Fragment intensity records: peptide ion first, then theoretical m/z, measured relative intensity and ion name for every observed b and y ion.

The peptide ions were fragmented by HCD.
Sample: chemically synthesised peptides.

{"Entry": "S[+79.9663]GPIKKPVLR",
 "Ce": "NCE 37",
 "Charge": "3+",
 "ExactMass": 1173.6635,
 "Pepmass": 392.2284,
 "x": [175.1190, 242.6657, 288.2030, 306.7132, 370.7607, 387.2714, 427.3027, 475.8291, 484.3242, 612.4191, 740.5141, 853.5982],
 "relInt": [320, 200, 350, 20, 30, 420, 20, 10, 1000, 230, 130, 30],
 "label": ["y1", "y4(2+)", "y2", "y5(2+)", "y6(2+)", "y3", "y7(2+)", "y8(2+)", "y4", "y5", "y6", "y7"]}

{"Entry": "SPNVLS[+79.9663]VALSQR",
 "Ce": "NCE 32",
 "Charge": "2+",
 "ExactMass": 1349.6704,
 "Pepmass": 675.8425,
 "x": [175.1190, 185.0921, 299.1350, 303.1775, 390.2096, 398.2034, 503.2936, 511.2875, 574.3307, 632.3265, 673.3992, 840.3975, 953.4816, 1052.5499, 1166.5929],
 "relInt": [250, 450, 650, 100, 520, 990, 390, 200, 1000, 180, 420, 570, 270, 190, 140],
 "label": ["y1", "b2", "b3", "y2", "y3", "b4", "y4", "b5", "y5", "y11(2+)", "y6", "y7", "y8", "y9", "y10"]}

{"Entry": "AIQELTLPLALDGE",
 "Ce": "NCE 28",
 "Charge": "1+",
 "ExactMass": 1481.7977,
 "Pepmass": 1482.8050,
 "x": [185.1284, 313.1870, 433.1929, 442.2296, 504.2300, 555.3137, 656.3614, 714.3668, 769.4454, 827.4509, 866.4982, 928.4986, 979.5823, 1050.6194],
 "relInt": [20, 50, 20, 140, 50, 130, 260, 1000, 110, 150, 30, 20, 20, 40],
 "label": ["b2", "b3", "y4", "b4", "y5", "b5", "b6", "y7", "b7", "y8", "b8", "y9", "b9", "b10"]}

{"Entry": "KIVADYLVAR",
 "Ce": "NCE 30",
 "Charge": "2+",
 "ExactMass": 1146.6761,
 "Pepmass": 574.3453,
 "x": [175.1190, 242.1863, 246.1561, 341.2547, 345.2245, 412.2918, 453.7558, 458.3085, 527.3188, 621.3719, 736.3988, 807.4359, 902.5346, 906.5043, 973.5717, 1019.5884],
 "relInt": [150, 110, 30, 80, 20, 20, 10, 30, 30, 180, 180, 470, 20, 1000, 30, 320],
 "label": ["y1", "b2", "y2", "b3", "y3", "b4", "y8(2+)", "y4", "b5", "y5", "y6", "y7", "b8", "y8", "b9", "y9"]}

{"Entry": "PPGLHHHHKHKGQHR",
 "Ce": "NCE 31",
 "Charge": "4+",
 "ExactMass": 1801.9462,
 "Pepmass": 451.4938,
 "x": [175.1190, 312.1779, 313.1801, 343.1934, 381.7095, 434.5660, 436.2391, 445.7570, 480.2523, 497.2579, 502.2773, 514.2864, 536.9542, 569.3051, 582.8159, 625.3528, 639.3362, 651.3454, 719.8748, 762.4118, 890.5067],
 "relInt": [130, 30, 40, 30, 90, 40, 50, 60, 60, 170, 60, 190, 130, 1000, 110, 90, 40, 100, 50, 130, 40],
 "label": ["y1", "y2", "y5(2+)", "y8(3+)", "y6(2+)", "y10(3+)", "b11(3+)", "y7(2+)", "y11(3+)", "y4", "b5", "y8(2+)", "y13(3+)", "y14(3+)", "y9(2+)", "y5", "b6", "y10(2+)", "y11(2+)", "y6", "y7"]}